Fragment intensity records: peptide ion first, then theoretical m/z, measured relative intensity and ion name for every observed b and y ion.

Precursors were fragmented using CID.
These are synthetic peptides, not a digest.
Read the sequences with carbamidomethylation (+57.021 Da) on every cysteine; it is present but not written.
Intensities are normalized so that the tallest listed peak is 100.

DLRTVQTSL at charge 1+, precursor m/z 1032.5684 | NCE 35
385.219 = 2% (b3), 804.457 = 8% (y7)
814.442 = 1% (b7), 901.474 = 4% (b8)
917.541 = 100% (y8)

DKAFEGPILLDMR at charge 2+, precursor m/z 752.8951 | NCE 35
244.129 = 7% (b2), 306.159 = 74% (y2)
315.166 = 7% (b3), 373.179 = 1% (b7²⁺)
380.723 = 2% (y6²⁺), 421.186 = 8% (y3)
457.760 = 2% (y8²⁺), 462.235 = 12% (b4)
486.263 = 3% (b9²⁺), 522.281 = 1% (y9²⁺)
534.270 = 9% (y4), 542.805 = 1% (b10²⁺)
591.277 = 32% (b5), 595.816 = 2% (y10²⁺)
600.319 = 2% (b11²⁺), 631.334 = 6% (y11²⁺)
647.354 = 13% (y5), 648.299 = 15% (b6)
695.382 = 40% (y12²⁺), 745.352 = 27% (b7)
857.491 = 32% (y7), 858.436 = 26% (b8)
914.513 = 100% (y8), 971.520 = 8% (b9)
1043.555 = 48% (y9), 1084.604 = 14% (b10)
1190.624 = 45% (y10), 1199.631 = 97% (b11)
1261.661 = 37% (y11), 1330.671 = 6% (b12)

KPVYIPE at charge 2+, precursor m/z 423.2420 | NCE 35
226.155 = 1% (b2), 245.113 = 90% (y2)
325.223 = 3% (b3), 349.715 = 10% (b6²⁺)
358.197 = 8% (y3), 488.287 = 7% (b4)
521.261 = 2% (y4), 601.371 = 100% (b5)

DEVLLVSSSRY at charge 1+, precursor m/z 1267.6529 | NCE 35
425.214 = 13% (y3), 457.229 = 37% (b4)
512.246 = 13% (y4), 570.313 = 50% (b5)
599.278 = 17% (y5), 669.382 = 57% (b6)
698.347 = 17% (y6), 756.414 = 7% (b7)
811.431 = 10% (y7), 843.446 = 10% (b8)
924.515 = 10% (y8), 1023.583 = 63% (y9)
1086.579 = 30% (b10), 1152.626 = 100% (y10)

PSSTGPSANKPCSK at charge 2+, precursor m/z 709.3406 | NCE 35
234.145 = 4% (y2), 394.175 = 18% (y3)
430.193 = 3% (b5), 491.228 = 79% (y4)
494.748 = 15% (y9²⁺), 523.258 = 48% (y10²⁺)
573.782 = 76% (y11²⁺), 614.278 = 22% (b7)
617.298 = 85% (y12²⁺), 619.323 = 12% (y5)
636.288 = 4% (b13²⁺), 660.814 = 7% (y13²⁺)
685.315 = 10% (b8), 733.366 = 21% (y6)
799.358 = 9% (b9), 804.403 = 33% (y7)
891.435 = 7% (y8), 927.453 = 63% (b10)
988.488 = 100% (y9), 1024.506 = 4% (b11)
1045.510 = 76% (y10), 1146.557 = 13% (y11)
1233.589 = 34% (y12), 1271.568 = 12% (b13)

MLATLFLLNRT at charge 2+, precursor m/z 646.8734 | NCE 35
245.132 = 1% (b2), 276.167 = 4% (y2)
316.169 = 4% (b3), 390.210 = 18% (y3)
417.217 = 2% (b4), 489.293 = 1% (y8²⁺)
503.294 = 17% (y4), 524.811 = 1% (y9²⁺)
530.301 = 21% (b5), 581.353 = 4% (y10²⁺)
587.344 = 100% (b10²⁺), 616.378 = 21% (y5)
677.369 = 5% (b6), 763.446 = 18% (y6)
790.453 = 11% (b7), 876.530 = 3% (y7)
903.537 = 10% (b8), 977.578 = 3% (y8)
1017.580 = 2% (b9), 1048.615 = 4% (y9)

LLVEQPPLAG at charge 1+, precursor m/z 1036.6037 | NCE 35
357.213 = 4% (y4), 454.266 = 100% (y5)
455.286 = 3% (b4), 582.325 = 5% (y6)
583.345 = 4% (b5), 680.398 = 6% (b6)
711.367 = 3% (y7), 810.436 = 2% (y8)
890.535 = 24% (b8), 961.572 = 92% (b9)

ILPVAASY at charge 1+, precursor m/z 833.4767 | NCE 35
411.187 = 2% (y4), 423.297 = 6% (b4)
494.334 = 13% (b5), 565.371 = 46% (b6)
607.309 = 100% (y6), 652.403 = 38% (b7)

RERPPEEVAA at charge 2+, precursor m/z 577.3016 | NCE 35
286.151 = 18% (b2), 383.204 = 53% (b6²⁺)
389.203 = 2% (y4), 442.252 = 32% (b3)
447.725 = 100% (b7²⁺), 497.259 = 36% (b8²⁺)
499.251 = 3% (y9²⁺), 532.778 = 60% (b9²⁺)
539.305 = 2% (b4), 615.298 = 2% (y6)
712.351 = 60% (y7), 868.452 = 25% (y8)
997.495 = 7% (y9)

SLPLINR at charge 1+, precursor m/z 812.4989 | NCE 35
289.162 = 8% (y2), 298.176 = 18% (b3)
402.246 = 18% (y3), 411.260 = 47% (b4)
515.330 = 10% (y4), 524.344 = 27% (b5)
612.383 = 100% (y5), 638.387 = 6% (b6)
725.467 = 12% (y6)

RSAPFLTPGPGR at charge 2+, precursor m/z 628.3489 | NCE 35
244.140 = 5% (b2), 315.178 = 11% (b3)
329.193 = 6% (y3), 336.695 = 2% (b6²⁺)
386.215 = 6% (y4), 387.219 = 3% (b7²⁺)
412.230 = 2% (b4), 422.737 = 1% (y8²⁺)
464.256 = 1% (b9²⁺), 471.264 = 7% (y9²⁺)
483.267 = 60% (y5), 506.782 = 4% (y10²⁺)
512.782 = 2% (b10²⁺), 541.293 = 3% (b11²⁺)
550.298 = 8% (y11²⁺), 559.299 = 11% (b5)
584.315 = 20% (y6), 672.383 = 31% (b6)
697.399 = 12% (y7), 773.430 = 100% (b7)
844.468 = 6% (y8), 870.483 = 3% (b8)
927.505 = 23% (b9), 941.520 = 39% (y9)
1012.557 = 32% (y10), 1081.579 = 30% (b11)
1099.589 = 66% (y11)

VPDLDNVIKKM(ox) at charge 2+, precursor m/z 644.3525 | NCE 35
294.148 = 43% (y2), 422.243 = 43% (y3)
488.778 = 14% (y8²⁺), 535.327 = 71% (y4)
540.266 = 29% (b5), 634.396 = 14% (y5)
748.439 = 100% (y6), 753.378 = 14% (b7)
863.466 = 43% (y7), 866.462 = 29% (b8)
976.550 = 29% (y8), 1122.652 = 43% (b10)